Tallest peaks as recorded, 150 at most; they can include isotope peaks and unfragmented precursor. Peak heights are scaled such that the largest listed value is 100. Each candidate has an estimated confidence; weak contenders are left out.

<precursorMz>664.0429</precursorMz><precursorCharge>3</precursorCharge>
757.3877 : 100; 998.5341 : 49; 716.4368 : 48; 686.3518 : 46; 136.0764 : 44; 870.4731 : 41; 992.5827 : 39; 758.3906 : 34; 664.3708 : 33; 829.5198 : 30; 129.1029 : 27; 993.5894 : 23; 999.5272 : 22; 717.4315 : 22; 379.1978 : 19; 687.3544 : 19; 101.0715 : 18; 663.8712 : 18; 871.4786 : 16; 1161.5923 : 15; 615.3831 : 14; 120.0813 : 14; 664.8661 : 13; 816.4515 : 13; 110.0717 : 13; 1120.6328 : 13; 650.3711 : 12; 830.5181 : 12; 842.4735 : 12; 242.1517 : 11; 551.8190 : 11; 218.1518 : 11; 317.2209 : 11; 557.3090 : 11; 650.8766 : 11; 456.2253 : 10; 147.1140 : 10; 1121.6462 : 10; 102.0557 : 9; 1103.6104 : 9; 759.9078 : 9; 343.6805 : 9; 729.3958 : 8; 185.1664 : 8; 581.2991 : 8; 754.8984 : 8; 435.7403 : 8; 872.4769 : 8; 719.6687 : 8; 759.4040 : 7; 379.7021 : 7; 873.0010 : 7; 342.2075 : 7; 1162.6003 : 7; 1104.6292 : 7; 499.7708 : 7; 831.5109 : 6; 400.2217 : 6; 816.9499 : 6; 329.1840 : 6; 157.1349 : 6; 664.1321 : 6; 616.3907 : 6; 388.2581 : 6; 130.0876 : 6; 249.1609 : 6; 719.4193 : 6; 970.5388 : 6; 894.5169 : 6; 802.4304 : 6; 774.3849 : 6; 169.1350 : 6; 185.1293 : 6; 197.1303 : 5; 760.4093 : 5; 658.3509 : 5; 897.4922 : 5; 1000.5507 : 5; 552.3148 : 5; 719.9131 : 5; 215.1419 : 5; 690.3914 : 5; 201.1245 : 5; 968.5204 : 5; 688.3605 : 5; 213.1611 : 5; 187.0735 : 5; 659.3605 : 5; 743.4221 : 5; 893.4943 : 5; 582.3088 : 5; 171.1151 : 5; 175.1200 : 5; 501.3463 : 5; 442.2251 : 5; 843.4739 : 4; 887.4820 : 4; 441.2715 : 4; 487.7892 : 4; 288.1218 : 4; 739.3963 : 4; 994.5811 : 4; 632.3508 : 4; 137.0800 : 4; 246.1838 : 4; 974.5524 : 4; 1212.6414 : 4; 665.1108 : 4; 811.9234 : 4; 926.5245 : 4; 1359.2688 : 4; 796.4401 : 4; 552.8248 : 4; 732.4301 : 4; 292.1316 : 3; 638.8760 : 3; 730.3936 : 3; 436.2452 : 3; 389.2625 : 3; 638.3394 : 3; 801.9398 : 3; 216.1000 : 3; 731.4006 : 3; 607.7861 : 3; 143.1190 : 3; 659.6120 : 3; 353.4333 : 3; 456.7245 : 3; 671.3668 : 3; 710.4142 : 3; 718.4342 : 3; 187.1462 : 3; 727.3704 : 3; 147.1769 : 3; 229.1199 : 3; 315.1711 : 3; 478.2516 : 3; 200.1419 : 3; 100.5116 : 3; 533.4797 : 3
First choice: RGETLEALQYLTNLAVAK (confidence 0.99)
Modified residues: none | Molecular formula: C88H148N24O28 | Mass error: +8.7 ppm | Backbone bonds with an ion: 13 of 17 | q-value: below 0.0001 | Precursor neutral mass: 1989.107 Da
Peaks accounted for:
m/z 147.1140: y(1)
m/z 218.1518: y(2)
m/z 317.2209: y(3)
m/z 388.2581: y(4)
m/z 501.3463: y(5)
m/z 615.3831: y(6)
m/z 716.4368: y(7)
m/z 829.5198: y(8)
m/z 992.5827: y(9)
m/z 1120.6328: y(10)
m/z 557.3090: b(5)
m/z 686.3518: b(6)
m/z 343.6805: b(6)^2
m/z 757.3877: b(7)
m/z 379.1978: b(7)^2
m/z 870.4731: b(8)
m/z 435.7403: b(8)^2
m/z 998.5341: b(9)
m/z 499.7708: b(9)^2
m/z 1161.5923: b(10)
m/z 581.2991: b(10)^2
m/z 801.9398: b(14)^2
m/z 129.1029: y(1)-H2O
m/z 130.0876: y(1)-NH3
m/z 200.1419: y(2)-H2O
m/z 201.1245: y(2)-NH3
m/z 487.7892: y(9)-H2O^2
m/z 1103.6104: y(10)-NH3
m/z 551.8190: y(10)-H2O^2
m/z 729.3958: a(7)
m/z 842.4735: a(8)
m/z 970.5388: a(9)
m/z 143.1190: int AV-CO
m/z 157.1349: int AL-CO
m/z 171.1151: int AV
m/z 185.1293: int AL
m/z 187.0735: int GE
m/z 187.1462: int TL-CO
m/z 197.1303: int TL-H2O
m/z 215.1419: int TL
m/z 216.1000: int TN
m/z 242.1517: int LQ
m/z 288.1218: int GET
m/z 292.1316: int QY
m/z 329.1840: int LTN
m/z 400.2217: int TNLA
m/z 101.0715: imm(Q)
m/z 102.0557: imm(E)
m/z 136.0764: imm(Y)
m/z 137.0800: imm(Y) iso1
m/z 379.7021: b(7)^2 iso1
m/z 389.2625: y(4) iso1
m/z 436.2452: b(8)^2 iso1
m/z 616.3907: y(6) iso1
m/z 687.3544: b(6) iso1
m/z 688.3605: b(6) iso2
m/z 730.3936: a(7) iso1
m/z 731.4006: a(7) iso2
m/z 758.3906: b(7) iso1
m/z 830.5181: y(8) iso1
m/z 843.4739: a(8) iso1
m/z 871.4786: b(8) iso1
m/z 872.4769: b(8) iso2
m/z 993.5894: y(9) iso1
m/z 1162.6003: b(10) iso1

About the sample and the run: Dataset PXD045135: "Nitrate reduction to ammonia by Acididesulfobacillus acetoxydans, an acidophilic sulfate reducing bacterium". The sample is from Acididesulfobacillus acetoxydans. Experimental condition: strain: DSM 29876; material: cells; medium: anoxic basal medium with glycerol and yeast extract; time: mid-exponential phase; treatment: nitrate as electron acceptor (20 mM nitrate). The proteins underwent trypsin digestion. The instrument was Orbitrap Exploris 480, and the fragmentation method was HCD.